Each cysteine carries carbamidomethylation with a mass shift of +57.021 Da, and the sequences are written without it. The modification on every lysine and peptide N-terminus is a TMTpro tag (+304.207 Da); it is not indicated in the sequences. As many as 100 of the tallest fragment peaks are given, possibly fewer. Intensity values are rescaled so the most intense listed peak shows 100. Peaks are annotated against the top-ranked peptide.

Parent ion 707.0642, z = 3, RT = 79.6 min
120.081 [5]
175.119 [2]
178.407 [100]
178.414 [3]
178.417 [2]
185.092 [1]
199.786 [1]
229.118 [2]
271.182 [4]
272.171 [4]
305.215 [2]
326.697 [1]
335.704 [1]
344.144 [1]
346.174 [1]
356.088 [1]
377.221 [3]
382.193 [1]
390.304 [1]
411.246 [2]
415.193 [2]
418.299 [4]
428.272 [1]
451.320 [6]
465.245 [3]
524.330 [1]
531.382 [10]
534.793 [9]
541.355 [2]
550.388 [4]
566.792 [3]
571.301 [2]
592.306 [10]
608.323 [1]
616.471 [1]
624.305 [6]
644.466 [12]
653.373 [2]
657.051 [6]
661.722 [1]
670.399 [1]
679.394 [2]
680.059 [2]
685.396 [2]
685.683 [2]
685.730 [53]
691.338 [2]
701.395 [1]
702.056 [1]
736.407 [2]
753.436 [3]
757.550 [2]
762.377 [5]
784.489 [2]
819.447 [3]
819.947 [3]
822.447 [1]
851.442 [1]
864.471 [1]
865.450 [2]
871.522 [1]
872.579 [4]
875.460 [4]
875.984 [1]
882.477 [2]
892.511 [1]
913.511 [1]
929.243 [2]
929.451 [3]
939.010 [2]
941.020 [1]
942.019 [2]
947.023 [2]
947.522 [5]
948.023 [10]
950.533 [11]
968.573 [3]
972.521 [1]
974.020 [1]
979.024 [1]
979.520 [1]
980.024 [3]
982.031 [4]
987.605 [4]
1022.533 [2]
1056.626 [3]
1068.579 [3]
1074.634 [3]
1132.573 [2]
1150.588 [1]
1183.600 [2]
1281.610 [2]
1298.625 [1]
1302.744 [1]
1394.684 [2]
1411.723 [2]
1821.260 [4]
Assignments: {"175.119": "y1", "271.182": "y4^2+", "272.171": "y2", "305.215": "intact tag", "326.697": "y5-18^2+", "335.704": "y5^2+", "344.144": "internal LDD", "390.304": "a1", "411.246": "y3-17", "418.299": "b1", "428.272": "y3", "524.330": "y4-17", "531.382": "b2", "534.793": "y9-64^2+", "541.355": "y4", "566.792": "y9^2+", "592.306": "y10-64^2+", "616.471": "a3", "624.305": "y10^2+", "644.466": "b3", "653.373": "y5-17", "670.399": "y5", "685.730": "p-64^3+", "753.436": "y6-64", "757.550": "b4", "819.447": "y14-64^2+", "819.947": "y14-64^2+ iso1", "851.442": "y14^2+", "872.579": "b5", "882.477": "y7-64", "929.451": "y7-17", "987.605": "b6", "1056.626": "b7-18", "1068.579": "y9-64", "1074.634": "b7", "1132.573": "y9", "1183.600": "y10-64", "1298.625": "y11-64", "1302.744": "b9", "1411.723": "y12-64"}
Rank 1: LLILDDSVEM[+15.9949]EIRPR - 0.99
Modified residues: oxidation on M10
Elemental formula: C86[13C]7H160N22[15N]2O29S
Error: +1.3 ppm
Source protein: Dolichyl-diphosphooligosaccharide--protein glycosyltransferase subunit 1 (RPN1, P04843)
Location: 305-319
Organism: Homo sapiens
Termini: one end was not made by the enzyme

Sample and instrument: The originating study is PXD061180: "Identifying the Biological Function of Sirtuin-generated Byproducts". The sample is from Homo sapiens. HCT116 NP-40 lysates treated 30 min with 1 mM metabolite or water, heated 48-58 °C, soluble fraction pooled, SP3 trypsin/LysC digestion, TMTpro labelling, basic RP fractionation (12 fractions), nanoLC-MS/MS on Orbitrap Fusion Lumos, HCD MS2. Conditions of this sample: strain: HCT116; material: cell lysate; extract: soluble fraction after 48-58 °C heat gradient; multiplexed treatments: water control, O-acetyl-ADP-ribose, ADP-ribose, nicotinamide, NAD, AMP (1 mM each). Peptides were produced with trypsin as the protease. MS2 spectra: HCD, acquired on Orbitrap Fusion Lumos.